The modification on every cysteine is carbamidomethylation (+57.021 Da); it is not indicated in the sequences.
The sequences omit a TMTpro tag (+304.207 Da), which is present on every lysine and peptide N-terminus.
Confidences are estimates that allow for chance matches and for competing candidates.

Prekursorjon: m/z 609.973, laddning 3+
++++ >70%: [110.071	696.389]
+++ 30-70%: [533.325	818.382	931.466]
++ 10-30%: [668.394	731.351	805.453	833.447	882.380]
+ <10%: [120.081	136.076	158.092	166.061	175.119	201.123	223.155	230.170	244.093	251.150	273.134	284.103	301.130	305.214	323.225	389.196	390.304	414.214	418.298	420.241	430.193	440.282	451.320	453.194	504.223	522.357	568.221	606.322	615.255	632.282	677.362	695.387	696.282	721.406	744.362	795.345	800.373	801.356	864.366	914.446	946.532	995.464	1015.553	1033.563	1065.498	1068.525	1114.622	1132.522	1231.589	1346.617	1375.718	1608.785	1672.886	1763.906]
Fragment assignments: 110.071 -> imm. H, 136.076 -> imm. Y, 158.092 -> y(1)-NH3, 175.119 -> y(1), 201.123 -> int. IS, 223.155 -> int. HI-CO, 244.093 -> int. QD, 251.150 -> int. HI, 273.134 -> int. YH-CO, 301.130 -> int. YH, 305.214 -> tag ion, 389.196 -> y(3)-CH4SO, 390.304 -> a(1), 414.214 -> int. YHI, 418.298 -> b(1), 430.193 -> int. SVQD, 453.194 -> y(3), 504.223 -> y(4)-CH4SO, 533.325 -> b(2), 568.221 -> y(4), 632.282 -> y(5)-CH4SO, 668.394 -> a(3), 696.282 -> y(5), 696.389 -> b(3), 731.351 -> y(6)-CH4SO, 795.345 -> y(6), 805.453 -> a(4), 818.382 -> y(7)-CH4SO, 833.447 -> b(4), 864.366 -> y(7)-H2O, 882.380 -> y(7), 931.466 -> y(8)-CH4SO, 946.532 -> b(5), 995.464 -> y(8), 1015.553 -> b(6)-H2O, 1033.563 -> b(6), 1068.525 -> y(9)-CH4SO, 1114.622 -> b(7)-H2O, 1132.522 -> y(9), 1231.589 -> y(10)-CH4SO, 1346.617 -> y(11)-CH4SO, 1375.718 -> b(9)
Matches:
#1 LDYHISVQDM[Oxidation]MR | 50%
#2 LDYHISVQDMM[Oxidation]R | 50%
Protein: ATP synthase peripheral stalk subunit b, mitochondrial (Atp5pb, P19511); Residues: 197-208

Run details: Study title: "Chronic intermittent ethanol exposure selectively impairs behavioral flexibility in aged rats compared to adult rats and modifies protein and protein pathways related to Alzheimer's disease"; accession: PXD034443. Material from Rattus norvegicus was analysed. The sample: material: hippocampus; time: young adult (8 weeks old at start); tmt mix: ethanol gavage and water gavage rats; fraction: 24. The peptides result from digestion with trypsin. The data come from Q Exactive HF.